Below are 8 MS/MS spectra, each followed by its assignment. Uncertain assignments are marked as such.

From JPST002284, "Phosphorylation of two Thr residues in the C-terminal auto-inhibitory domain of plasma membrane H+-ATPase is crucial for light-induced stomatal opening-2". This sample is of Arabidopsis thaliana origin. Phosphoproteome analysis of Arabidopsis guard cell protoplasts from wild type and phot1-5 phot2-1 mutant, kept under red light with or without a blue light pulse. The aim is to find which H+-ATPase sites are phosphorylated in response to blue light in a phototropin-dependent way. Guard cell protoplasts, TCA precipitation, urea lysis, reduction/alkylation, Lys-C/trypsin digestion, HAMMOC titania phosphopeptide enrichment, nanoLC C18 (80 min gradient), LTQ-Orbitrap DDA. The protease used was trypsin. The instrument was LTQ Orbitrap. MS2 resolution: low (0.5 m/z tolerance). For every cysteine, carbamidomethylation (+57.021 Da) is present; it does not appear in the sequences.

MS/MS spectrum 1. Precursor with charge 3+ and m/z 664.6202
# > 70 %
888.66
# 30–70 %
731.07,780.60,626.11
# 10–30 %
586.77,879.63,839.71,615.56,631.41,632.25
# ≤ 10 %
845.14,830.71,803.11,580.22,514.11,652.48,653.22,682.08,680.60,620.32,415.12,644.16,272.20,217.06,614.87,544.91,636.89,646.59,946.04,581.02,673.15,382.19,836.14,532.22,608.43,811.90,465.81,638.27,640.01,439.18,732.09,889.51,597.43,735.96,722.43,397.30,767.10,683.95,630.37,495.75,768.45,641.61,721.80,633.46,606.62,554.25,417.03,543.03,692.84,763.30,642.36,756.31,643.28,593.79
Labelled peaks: 888.66 -> y16^2; 731.07 -> y13^2; 780.60 -> y14^2; 586.77 -> y16-H2O^3; 879.63 -> y16-H2O^2; 839.71 -> y16-H3PO4^2; 615.56 -> b12^2; 631.41 -> y12-H3PO4^2 or y17^3; 845.14 -> y15^2; 580.22 -> y10^2; 415.12 -> b4-H2O; 272.20 -> y2; 217.06 -> b2; 614.87 -> b13-H3PO4^2; 544.91 -> y9^2; 636.89 -> y11^2; 946.04 -> y17^2; 532.22 -> b5; 811.90 -> b16-H3PO4^2; 439.18 -> y3
Top candidate: TDSEVTSLAASS(ph)PARS(ph)PR [90%]; alternatively TDSEVTSLAAS(ph)SPARS(ph)PR [10%]
Molecular formula: C74H128N24O36P2
Share of listed intensity explained: 64%
Observed mass: 1990.839 Da
Order taken from the database: T6-S7, A10-S12, P13-R15, P17-R18

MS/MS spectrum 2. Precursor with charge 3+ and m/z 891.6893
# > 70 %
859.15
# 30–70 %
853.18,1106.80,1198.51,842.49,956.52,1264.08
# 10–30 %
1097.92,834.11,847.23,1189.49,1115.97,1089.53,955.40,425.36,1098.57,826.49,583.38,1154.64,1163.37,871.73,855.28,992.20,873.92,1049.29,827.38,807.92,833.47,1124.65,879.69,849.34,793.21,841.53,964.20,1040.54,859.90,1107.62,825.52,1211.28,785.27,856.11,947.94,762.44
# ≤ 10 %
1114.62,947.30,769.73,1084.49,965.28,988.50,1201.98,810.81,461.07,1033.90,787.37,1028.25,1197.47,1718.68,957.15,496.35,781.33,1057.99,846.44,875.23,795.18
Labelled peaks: 859.15 -> p-H3PO4^3; 1106.80 -> y20^2; 1198.51 -> b22^2; 956.52 -> y17^2; 1264.08 -> b23^2; 1189.49 -> b22-H2O^2; 1115.97 -> b21-H2O^2; 1089.53 -> b20^2; 955.40 -> y8; 425.36 -> y3; 826.49 -> y7; 583.38 -> y5; 1154.64 -> y21-H2O^2; 1163.37 -> y21^2; 855.28 -> y15^2; 992.20 -> y18^2; 1049.29 -> y19^2; 849.34 -> b8; 1040.54 -> b20-H3PO4^2 or y19-H2O^2; 859.90 -> b16^2; 1211.28 -> y22-H2O^2; 762.44 -> b7; 1114.62 -> y21-H3PO4^2; 769.73 -> y13^2; 1084.49 -> y9; 1718.68 -> b16; 496.35 -> y4; 1057.99 -> y20-H3PO4^2; 846.44 -> y15-H2O^2; 875.23 -> b17-H3PO4^2; 795.18 -> b15^2
Top candidate: SFLLDDASDGNES(ph)GTEEDQSAFMK [95%]
Molecular formula: C107H162N27O49PS
Share of listed intensity explained: 56%
Observed mass: 2672.046 Da
Order taken from the database: S1-L3, G10-N11, E12-T15, D18-Q19

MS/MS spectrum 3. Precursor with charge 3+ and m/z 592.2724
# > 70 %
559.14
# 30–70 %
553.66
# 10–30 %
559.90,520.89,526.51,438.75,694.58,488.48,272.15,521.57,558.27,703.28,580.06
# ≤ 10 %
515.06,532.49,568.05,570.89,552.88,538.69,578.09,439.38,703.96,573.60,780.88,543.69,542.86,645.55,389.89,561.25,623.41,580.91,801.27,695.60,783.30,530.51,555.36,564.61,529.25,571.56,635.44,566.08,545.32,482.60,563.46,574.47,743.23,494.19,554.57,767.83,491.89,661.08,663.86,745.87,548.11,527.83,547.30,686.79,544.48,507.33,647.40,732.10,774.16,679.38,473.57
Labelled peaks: 559.14 -> p-H3PO4^3; 526.51 -> y4; 438.75 -> y7^2; 272.15 -> y2; 703.28 -> b13-H3PO4^2; 623.41 -> y5; 635.44 -> b6; 527.83 -> b10-H3PO4^2
Top candidate: ITPHSVPS(ph)PRPSS(ph)PR [90%]
Molecular formula: C70H117N23O27P2
Share of listed intensity explained: 35%
Observed mass: 1773.795 Da
Order taken from the database: I1-V6, P7-S8, P9-R10, S12-S13, P14-R15

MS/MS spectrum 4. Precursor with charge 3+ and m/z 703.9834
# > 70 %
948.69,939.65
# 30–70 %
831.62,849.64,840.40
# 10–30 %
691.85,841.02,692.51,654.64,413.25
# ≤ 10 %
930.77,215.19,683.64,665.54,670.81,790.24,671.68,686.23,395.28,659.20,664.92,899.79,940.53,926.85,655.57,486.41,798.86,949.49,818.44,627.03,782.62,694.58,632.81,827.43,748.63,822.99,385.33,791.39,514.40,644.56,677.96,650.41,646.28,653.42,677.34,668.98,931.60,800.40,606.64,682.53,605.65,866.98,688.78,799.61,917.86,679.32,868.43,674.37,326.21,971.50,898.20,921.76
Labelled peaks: 948.69 -> b17^2; 939.65 -> b17-H2O^2; 849.64 -> b15^2; 840.40 -> b15-H2O^2 or y9-NH3; 413.25 -> y4; 215.19 -> y2; 395.28 -> y4-H2O; 899.79 -> b17-H3PO4^2; 486.41 -> b8-H3PO4^2; 798.86 -> b14^2
Top candidate: RVEPRS(ph)PS(ph)PSGANTTPTPV [70%]; alternatively RVEPRSPS(ph)PS(ph)GANTTPTPV [5%]; alternatively RVEPRS(ph)PSPS(ph)GANTTPTPV [5%]
Observed mass: 2108.928 Da

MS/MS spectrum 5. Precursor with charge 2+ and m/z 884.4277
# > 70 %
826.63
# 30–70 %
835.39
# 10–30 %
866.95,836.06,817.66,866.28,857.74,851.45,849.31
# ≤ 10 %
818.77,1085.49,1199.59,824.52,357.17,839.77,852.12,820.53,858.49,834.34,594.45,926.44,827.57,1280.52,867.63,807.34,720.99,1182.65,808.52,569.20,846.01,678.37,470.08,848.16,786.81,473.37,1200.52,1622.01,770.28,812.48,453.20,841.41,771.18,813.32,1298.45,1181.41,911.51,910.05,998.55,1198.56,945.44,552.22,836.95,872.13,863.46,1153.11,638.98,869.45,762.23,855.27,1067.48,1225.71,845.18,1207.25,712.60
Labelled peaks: 835.39 -> p-H3PO4^2; 857.74 -> b8; 1085.49 -> y10; 1199.59 -> y11; 824.52 -> y7; 357.17 -> b3; 926.44 -> b9-H2O; 1280.52 -> y12-H2O; 807.34 -> y7-NH3; 1182.65 -> y11-NH3; 569.20 -> b5; 473.37 -> y4; 770.28 -> b7; 453.20 -> b4-NH3; 911.51 -> y8; 998.55 -> y9; 552.22 -> b5-NH3; 1067.48 -> y10-H2O
Top candidate: NLEIVNSSSPSS(ph)PTKK [60%]; alternatively NLEIVNSSSPS(ph)SPTKK [25%]; alternatively NLEIVNSSS(ph)PSSPTKK [10%]
Observed mass: 1766.841 Da

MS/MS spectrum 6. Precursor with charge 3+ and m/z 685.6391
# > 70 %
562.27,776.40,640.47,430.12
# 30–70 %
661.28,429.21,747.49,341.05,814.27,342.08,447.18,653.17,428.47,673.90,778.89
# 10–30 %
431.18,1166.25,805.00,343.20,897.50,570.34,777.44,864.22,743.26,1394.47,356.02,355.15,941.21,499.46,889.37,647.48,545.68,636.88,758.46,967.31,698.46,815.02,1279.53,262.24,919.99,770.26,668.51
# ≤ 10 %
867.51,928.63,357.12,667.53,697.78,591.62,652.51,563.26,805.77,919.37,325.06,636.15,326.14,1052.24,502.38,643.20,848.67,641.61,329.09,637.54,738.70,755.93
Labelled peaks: 562.27 -> y5; 776.40 -> y7; 640.47 -> b12^2; 661.28 -> y6; 747.49 -> b14^2; 814.27 -> y15^2; 447.18 -> y4; 653.17 -> p-H3PO4^3; 778.89 -> y14^2; 805.00 -> b15^2; 897.50 -> b17^2; 570.34 -> b6; 777.44 -> y7 13C; 864.22 -> y16^2; 743.26 -> y13^2; 1394.47 -> b13; 941.21 -> b18^2; 499.46 -> b5; 889.37 -> y8; 545.68 -> y10^2; 636.88 -> y12-H3PO4^2; 1279.53 -> b12; 262.24 -> y2; 867.51 -> b9-H3PO4; 928.63 -> y17^2; 697.78 -> b13^2; 591.62 -> b12-H3PO4^2; 563.26 -> y5 13C; 919.37 -> y17-H2O^2; 1052.24 -> b10; 502.38 -> y9^2; 643.20 -> y6-H2O; 848.67 -> b17-H3PO4^2; 329.09 -> b3; 755.93 -> b15-H3PO4^2
Top candidate: AQEVAADS(ph)LSNLDVDGQSR [95%]
Molecular formula: C79H132N25O37P
Share of listed intensity explained: 60%
Observed mass: 2053.895 Da
Order taken from the database: A1-Q2, D7-L9, G16-Q17

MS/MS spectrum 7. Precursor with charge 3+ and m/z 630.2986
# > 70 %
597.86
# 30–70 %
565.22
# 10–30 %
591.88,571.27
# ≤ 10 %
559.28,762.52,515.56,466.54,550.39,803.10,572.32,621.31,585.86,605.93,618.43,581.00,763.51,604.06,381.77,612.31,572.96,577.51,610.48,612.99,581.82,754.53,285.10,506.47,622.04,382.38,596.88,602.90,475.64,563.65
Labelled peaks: 597.86 -> p-H3PO4^3; 762.52 -> y7; 515.56 -> b9-H3PO4^2; 550.39 -> b5-H3PO4; 803.10 -> y14^2; 621.31 -> y11^2; 763.51 -> y7 13C
Top candidate: RKPVS(ph)PSQS(ph)PTGFGKR [75%]; alternatively RKPVS(ph)PS(ph)QSPTGFGKR [10%]
Observed mass: 1887.874 Da

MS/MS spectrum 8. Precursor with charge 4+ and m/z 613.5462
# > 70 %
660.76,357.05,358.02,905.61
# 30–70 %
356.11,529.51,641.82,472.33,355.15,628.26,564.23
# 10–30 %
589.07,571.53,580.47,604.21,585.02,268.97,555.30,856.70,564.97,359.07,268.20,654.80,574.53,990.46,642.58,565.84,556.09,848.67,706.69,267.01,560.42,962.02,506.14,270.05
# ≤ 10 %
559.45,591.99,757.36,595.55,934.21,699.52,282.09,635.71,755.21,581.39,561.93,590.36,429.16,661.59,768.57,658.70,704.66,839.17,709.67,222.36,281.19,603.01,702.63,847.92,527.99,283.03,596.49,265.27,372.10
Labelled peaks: 660.76 -> b18^3 or b19-H3PO4^3; 905.61 -> b16^2; 356.11 -> b7-H3PO4^2; 529.51 -> y5; 641.82 -> b17^3; 472.33 -> y4; 628.26 -> b18-H3PO4^3 or y18-H2O^3; 589.07 -> p-H3PO4^4; 604.21 -> b16^3; 856.70 -> b16-H3PO4^2; 990.46 -> b18^2 or b19-H3PO4^2; 706.69 -> b13-H3PO4^2 or y13-NH3^2; 962.02 -> b17^2; 757.36 -> y7; 755.21 -> b13^2; 847.92 -> b15^2; 265.27 -> y5^2
Top candidate: DLS(ph)RGEATLDRSQGQDLGPVTR [45%]; alternatively DLSRGEAT(ph)LDRSQGQDLGPVTR [30%]; alternatively DLSRGEATLDRS(ph)QGQDLGPVTR [10%]
Observed mass: 2450.156 Da